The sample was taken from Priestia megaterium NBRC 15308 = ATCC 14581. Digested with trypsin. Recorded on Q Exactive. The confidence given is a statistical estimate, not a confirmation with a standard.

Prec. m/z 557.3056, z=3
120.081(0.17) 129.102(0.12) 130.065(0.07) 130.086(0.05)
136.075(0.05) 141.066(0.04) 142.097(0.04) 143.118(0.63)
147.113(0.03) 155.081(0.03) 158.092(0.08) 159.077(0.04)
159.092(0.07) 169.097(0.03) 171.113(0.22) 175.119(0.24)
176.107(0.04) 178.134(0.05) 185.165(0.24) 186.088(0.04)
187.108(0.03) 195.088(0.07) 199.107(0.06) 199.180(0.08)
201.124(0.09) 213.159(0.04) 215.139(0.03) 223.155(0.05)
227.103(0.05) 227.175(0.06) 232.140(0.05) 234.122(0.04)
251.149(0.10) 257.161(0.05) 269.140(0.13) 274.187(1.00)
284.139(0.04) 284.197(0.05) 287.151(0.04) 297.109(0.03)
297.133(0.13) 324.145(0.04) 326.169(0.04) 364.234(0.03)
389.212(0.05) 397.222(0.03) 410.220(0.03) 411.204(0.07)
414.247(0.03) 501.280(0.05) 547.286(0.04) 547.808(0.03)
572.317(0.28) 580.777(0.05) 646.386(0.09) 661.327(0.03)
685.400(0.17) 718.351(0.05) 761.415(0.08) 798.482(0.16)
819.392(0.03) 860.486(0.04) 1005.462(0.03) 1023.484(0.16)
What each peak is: 175.119 [y1+] | 274.187 [y2+] | 389.212 [y3+] | 547.286 [y5+] | 661.327 [y6+] | 718.351 [y7+] | 819.392 [y8+] | 1023.484 [y10+] | 580.777 [y11++] | 171.113 [b2+] | 284.197 [b3+] | 158.092 [y1-NH3+] | 257.161 [y2-NH3+] | 1005.462 [y10-H2O+] | 143.118 [a2+] | 141.066 [int TG-H2O] | 159.077 [int TG] | 185.165 [int VL-CO] | 195.088 [int HG] | 199.180 [int LL-CO] | 213.159 [int VL] | 223.155 [int LH-CO] | 227.175 [int LL] | 251.149 [int LH] | 364.234 [int LLH] | 120.081 [imm. F]
Plausible peptides:
- AVLLLHGFTGNSADVR | confident
Elemental formula: C74H120N22O22
Calculated monoisotopic mass: 1668.8948 Da
Share of listed intensity explained: 60%
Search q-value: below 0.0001
Protein match: Carboxylesterase (est, A0A0B6AZ84)
Residues: 17-32
Organism: Priestia megaterium
Observed mass: 1668.895 Da
Residues whose order the peaks leave open: A1-V2, G7-F8, S12-A13